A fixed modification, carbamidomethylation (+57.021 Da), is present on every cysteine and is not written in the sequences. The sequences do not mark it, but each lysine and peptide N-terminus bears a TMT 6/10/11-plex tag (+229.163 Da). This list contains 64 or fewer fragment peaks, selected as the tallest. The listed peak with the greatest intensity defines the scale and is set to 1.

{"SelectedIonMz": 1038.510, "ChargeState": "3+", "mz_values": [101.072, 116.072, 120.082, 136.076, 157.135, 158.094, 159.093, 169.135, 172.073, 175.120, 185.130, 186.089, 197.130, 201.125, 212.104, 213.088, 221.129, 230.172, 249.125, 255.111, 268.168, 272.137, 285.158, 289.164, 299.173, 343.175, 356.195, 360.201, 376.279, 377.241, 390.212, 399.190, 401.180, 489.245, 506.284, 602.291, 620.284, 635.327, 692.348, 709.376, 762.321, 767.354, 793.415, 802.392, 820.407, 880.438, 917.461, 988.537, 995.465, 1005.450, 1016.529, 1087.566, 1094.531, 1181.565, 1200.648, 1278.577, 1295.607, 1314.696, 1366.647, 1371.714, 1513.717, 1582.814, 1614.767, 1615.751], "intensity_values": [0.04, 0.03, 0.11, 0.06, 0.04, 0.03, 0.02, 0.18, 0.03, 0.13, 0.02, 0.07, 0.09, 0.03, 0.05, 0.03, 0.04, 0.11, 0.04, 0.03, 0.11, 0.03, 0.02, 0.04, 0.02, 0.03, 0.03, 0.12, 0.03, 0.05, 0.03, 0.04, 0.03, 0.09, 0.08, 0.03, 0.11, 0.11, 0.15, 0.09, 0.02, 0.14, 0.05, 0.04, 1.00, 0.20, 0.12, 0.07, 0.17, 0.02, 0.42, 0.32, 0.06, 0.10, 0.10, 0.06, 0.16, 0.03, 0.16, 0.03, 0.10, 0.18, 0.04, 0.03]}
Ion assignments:
- y1, 175.120
- y2, 289.164
- y3, 360.201
- y4, 489.245
- y5, 620.284
- y6, 767.354
- y7, 880.438
- y8, 995.465
- y9, 1094.531
- y10, 1181.565
- y11, 1295.607
- y12, 1366.647
- y13, 1513.717
- y14, 1614.767
- b1, 377.241
- b2, 506.284
- b3, 635.327
- b4, 692.348
- b5, 820.407
- b6, 917.461
- b7, 1016.529
- b8, 1087.566
- b9, 1200.648
- b10, 1314.696
- b11, 1371.714
- y1-NH3, 158.094
- y2-NH3, 272.137
- y3-NH3, 343.175
- y11-NH3, 1278.577
- b5-H2O, 802.392
- b13-H2O, 1582.814
- a7, 988.537
- int(AL-CO), 157.135
- int(PV-CO), 169.135
- int(NG), 172.073
- int(AL), 185.130
- int(GQ), 186.089
- int(PV), 197.130
- int(TF-CO), 221.129
- int(TF), 249.125
- int(PVA), 268.168
- int(LNG), 285.158
- int(ALN), 299.173
- int(ALNG), 356.195
- int(NGQT), 401.180
- Q immonium, 101.072
- F immonium, 120.082
- cleaved tag, 230.172
Best candidate: FEEGQPVALNGQTFANSVDLFMEANR (confidence 0.99)
Chemical formula: C134[13C]4H210N35[15N]O44S
Explained intensity: 90%
Backbone bonds with an ion: 25 of 25
From protein: Argininosuccinate synthase (argG, Q0JY61)
Position in protein: 241-266
Measured neutral mass: 3112.508 Da

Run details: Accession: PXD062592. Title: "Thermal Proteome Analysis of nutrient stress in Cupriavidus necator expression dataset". Organism(s): Cupriavidus necator H16. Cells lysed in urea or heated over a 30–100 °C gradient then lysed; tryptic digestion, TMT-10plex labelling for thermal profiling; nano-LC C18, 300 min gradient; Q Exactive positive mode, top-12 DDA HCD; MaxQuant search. Recorded for this sample: strain: H16; material: cells. Cleavage enzyme: trypsin. Spectra from Q Exactive. The software merged each recognised isotope cluster into one peak at charge 1.